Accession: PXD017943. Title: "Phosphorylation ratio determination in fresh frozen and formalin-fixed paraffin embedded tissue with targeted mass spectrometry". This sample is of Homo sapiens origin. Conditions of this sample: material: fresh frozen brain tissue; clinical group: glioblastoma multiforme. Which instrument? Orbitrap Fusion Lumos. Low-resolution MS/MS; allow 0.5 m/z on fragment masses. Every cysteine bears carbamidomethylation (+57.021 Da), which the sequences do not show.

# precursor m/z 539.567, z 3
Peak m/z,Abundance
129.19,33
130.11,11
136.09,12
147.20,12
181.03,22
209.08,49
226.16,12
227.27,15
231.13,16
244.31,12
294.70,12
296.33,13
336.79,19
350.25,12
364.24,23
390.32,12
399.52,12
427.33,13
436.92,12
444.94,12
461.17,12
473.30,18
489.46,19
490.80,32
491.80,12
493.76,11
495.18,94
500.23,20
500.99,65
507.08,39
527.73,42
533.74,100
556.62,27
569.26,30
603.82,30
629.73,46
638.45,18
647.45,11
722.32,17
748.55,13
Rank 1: QPSS[Phospho]PYEDKDKDK (probable)
Mods: phosphorylation on S4 | Molecular formula: C65H102N17O29P | Intensity explained: 43% | Cleavages seen: 6 of 12 | Protein match: Serine/arginine repetitive matrix protein 2 (SRRM2, Q9UQ35) | Location: 330-342 | Organism: Homo sapiens | Measured neutral mass: 1615.679 Da
Fragment annotation: {"precursor-H2O³⁺": 533.74, "b2-NH3": 209.08, "b11-H3PO4²⁺": 629.73, "precursor-H3PO4³⁺": 507.08, "y1-H2O": 129.19, "y9²⁺": 569.26, "y10-H3PO4²⁺": 603.82, "b9²⁺": 556.62, "y6": 748.55, "y3": 390.32, "y1": 147.20, "immonium Y": 136.09, "b2": 226.16, "y11-H3PO4²⁺": 647.45}